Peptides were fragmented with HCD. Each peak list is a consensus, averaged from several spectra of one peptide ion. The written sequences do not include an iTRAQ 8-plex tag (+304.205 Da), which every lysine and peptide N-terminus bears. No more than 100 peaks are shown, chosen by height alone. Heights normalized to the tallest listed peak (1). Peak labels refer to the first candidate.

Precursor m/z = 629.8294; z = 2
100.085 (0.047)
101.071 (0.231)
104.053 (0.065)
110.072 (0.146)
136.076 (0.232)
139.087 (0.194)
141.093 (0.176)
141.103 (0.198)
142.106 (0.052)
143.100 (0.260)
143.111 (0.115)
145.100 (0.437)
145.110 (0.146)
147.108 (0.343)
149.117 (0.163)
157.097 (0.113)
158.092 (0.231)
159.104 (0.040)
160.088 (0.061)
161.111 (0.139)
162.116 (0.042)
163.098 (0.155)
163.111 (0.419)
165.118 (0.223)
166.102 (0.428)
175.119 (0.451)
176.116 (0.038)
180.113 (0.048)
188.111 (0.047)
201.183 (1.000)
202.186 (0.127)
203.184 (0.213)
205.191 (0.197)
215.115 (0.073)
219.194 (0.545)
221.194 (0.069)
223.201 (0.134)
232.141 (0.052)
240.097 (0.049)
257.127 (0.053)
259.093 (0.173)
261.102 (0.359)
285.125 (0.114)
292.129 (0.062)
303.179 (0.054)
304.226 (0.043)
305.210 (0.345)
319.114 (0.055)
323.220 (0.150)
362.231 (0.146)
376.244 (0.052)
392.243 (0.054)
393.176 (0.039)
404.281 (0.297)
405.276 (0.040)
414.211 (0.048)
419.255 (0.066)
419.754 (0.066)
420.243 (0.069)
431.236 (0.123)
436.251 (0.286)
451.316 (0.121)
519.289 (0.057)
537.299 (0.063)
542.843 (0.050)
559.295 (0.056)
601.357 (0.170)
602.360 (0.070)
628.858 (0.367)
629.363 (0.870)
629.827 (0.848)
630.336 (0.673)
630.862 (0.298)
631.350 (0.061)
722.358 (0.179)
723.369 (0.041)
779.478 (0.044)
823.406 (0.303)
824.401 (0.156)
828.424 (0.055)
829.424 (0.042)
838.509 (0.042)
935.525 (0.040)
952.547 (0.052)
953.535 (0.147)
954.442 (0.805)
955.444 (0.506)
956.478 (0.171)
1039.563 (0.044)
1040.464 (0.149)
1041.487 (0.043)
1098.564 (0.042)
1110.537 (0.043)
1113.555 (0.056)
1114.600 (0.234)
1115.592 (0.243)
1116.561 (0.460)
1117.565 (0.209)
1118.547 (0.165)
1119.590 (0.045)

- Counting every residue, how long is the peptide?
  It contains 8 residues.

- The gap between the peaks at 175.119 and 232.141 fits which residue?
  The two peaks differ by 57.022; this matches glycine (G), residue mass 57.021.

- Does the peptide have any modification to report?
  No.

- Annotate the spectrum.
  175.119 (y1 +R), 232.141 (y2 +G), 303.179 (y3 +A), 431.236 (y4 +Q), 559.295 (y5 +Q), 722.358 (y6 +Y), 823.406 (y7 +T), 436.251 (b1 +M), 537.299 (b2 +T), 828.424 (b4 +YQ), 956.478 (b5 +Q), 158.092 (y1-NH3), 215.115 (y2-NH3), 414.211 (y4-NH3), 519.289 (b2-H2O), 629.827 (parent^2), 101.071 (imm. Q), 104.053 (imm. M), 136.076 (imm. Y), 305.210 (intact tag), 630.336 (parent^2 isotope), 723.369 (y6 isotope), 824.401 (y7 isotope), 829.424 (b4 isotope)

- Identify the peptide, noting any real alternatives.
  MTYQQAGR (almost certain, 99%)

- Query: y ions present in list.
  y1, y2, y3, y4, y5, y6 and y7.

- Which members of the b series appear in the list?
  b1, b2, b4 and b5.